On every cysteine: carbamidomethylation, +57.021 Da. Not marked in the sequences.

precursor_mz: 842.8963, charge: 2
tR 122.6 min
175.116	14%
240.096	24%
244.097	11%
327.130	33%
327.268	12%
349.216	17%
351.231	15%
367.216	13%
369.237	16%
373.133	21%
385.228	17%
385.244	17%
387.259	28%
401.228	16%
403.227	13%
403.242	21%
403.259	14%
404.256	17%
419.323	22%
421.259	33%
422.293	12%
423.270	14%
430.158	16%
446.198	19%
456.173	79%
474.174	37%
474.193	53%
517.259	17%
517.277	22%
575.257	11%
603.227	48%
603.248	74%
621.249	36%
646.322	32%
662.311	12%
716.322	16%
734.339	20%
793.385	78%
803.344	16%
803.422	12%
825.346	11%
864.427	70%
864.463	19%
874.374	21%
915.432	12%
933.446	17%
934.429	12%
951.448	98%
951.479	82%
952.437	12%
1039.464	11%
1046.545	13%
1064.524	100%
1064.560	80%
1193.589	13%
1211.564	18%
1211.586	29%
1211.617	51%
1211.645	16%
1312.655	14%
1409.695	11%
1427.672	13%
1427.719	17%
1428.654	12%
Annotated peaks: 175.116 -> y1 +R | 403.227 -> y3 +ID | 517.277 -> y4 +N | 646.322 -> y5 +E | 793.385 -> y6 +F | 864.427 -> y7 +A | 951.448 -> y8 +S | 1064.524 -> y9 +L | 1211.617 -> y10 +F | 1312.655 -> y11 +T | 1427.672 -> y12 +D | 373.133 -> b3 +[+42.0106]-SQD | 474.174 -> b4 +T | 621.249 -> b5 +F | 734.339 -> b6 +L | 1039.464 -> b9 +SAF | 933.446 -> y8-H2O | 934.429 -> y8-NH3 | 1046.545 -> y9-H2O | 1193.589 -> y10-H2O | 1409.695 -> y12-H2O | 240.096 -> b2-H2O | 456.173 -> b4-H2O | 603.248 -> b5-H2O | 716.322 -> b6-H2O | 803.344 -> b7-H2O
Sequences that fit:
1. [+42.0106]-SQDTFLSAFENIDR [99%]
Monoisotopic mass: 1683.7740 Da
Mass error: +2.4 ppm
Bond coverage: 11 of 13
Protein match: Tegumental protein (D915_005062, A0A4E0R6U0)
Observed mass: 1683.778 Da

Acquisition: The sample was obtained from Fasciola hepatica. Recorded for this sample: material: extracellular vesicles from excretory-secretory products; time: adult stage, 5 h culture; extract: gravity flow dialysis isolation. Proteolytic enzyme: trypsin.